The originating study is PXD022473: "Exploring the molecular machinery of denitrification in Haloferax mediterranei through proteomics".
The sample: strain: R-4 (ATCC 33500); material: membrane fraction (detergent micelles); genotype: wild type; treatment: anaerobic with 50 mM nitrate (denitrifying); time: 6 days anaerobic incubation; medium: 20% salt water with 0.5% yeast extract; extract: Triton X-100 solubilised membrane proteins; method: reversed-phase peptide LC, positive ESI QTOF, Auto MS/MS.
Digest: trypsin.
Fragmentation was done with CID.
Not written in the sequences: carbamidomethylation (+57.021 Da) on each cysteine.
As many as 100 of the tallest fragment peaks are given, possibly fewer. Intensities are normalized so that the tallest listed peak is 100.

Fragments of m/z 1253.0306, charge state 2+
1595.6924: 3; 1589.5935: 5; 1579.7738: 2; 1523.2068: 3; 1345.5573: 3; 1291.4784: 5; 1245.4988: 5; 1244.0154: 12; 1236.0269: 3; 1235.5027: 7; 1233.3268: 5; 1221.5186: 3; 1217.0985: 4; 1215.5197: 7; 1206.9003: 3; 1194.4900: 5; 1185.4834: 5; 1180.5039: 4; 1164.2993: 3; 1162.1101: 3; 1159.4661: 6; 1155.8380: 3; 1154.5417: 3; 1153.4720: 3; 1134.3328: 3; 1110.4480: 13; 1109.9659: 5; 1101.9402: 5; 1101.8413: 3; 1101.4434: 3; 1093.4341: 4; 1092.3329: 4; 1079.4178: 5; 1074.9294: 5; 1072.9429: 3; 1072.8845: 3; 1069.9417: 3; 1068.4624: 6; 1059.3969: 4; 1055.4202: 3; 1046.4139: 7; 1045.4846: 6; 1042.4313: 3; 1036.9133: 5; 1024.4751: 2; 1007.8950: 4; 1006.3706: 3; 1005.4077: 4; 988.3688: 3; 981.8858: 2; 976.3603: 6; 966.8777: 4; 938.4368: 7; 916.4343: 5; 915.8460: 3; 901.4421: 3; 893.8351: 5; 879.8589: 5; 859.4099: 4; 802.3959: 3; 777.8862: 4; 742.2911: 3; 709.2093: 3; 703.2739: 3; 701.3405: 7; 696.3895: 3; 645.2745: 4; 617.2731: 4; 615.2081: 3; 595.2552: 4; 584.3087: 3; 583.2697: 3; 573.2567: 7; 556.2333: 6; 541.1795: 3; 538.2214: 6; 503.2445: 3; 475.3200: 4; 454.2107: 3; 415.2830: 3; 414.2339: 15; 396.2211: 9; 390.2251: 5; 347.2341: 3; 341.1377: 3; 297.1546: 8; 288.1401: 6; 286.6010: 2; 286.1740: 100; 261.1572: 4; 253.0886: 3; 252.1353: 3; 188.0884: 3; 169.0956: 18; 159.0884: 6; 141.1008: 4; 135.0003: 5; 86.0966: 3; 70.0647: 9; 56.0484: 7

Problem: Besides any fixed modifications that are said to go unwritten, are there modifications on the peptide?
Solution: Reportable modification: yes; oxidation on M11.

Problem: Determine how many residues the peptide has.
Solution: Residue count: 23.

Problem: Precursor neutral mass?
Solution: The m/z less the proton mass (1.00728), all multiplied by 2, is 2504.047 Da.

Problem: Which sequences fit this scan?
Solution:
  TWGDLHDIEMM[+15.9949]DEGGTTGEQPAV 85%
  TWGDLHDIEM[+15.9949]MDEGGTTGEQPAV 15%
Localization is not certain.

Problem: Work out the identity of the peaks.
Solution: 286.1740 = y3+; 414.2339 = y4+; 701.3405 = y7+; 802.3959 = y8+; 859.4099 = y9+; 916.4343 = y10+; 1045.4846 = y11+; 573.2567 = b5+; 938.4368 = b8+; 1345.5573 = b11+; 1589.5935 = b13+; 981.8858 = b18++; 1046.4139 = b19++; 1110.4480 = b20++; 1194.4900 = b22++; 396.2211 = y4-H2O+; 583.2697 = y6-NH3+; 1180.5039 = b10-H2O+; 1101.4434 = b20-H2O++; 1101.9402 = b20-NH3++; 1185.4834 = b22-H2O++; 1244.0154 = prec-H2O++; 141.1008 = internal-PA-CO; 169.0956 = internal-PA; 297.1546 = internal-QPA; 70.0647 = P immonium; 86.0966 = L/I immonium

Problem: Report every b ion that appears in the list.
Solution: b5, b8, b11, b13, b18, b19, b20 and b22.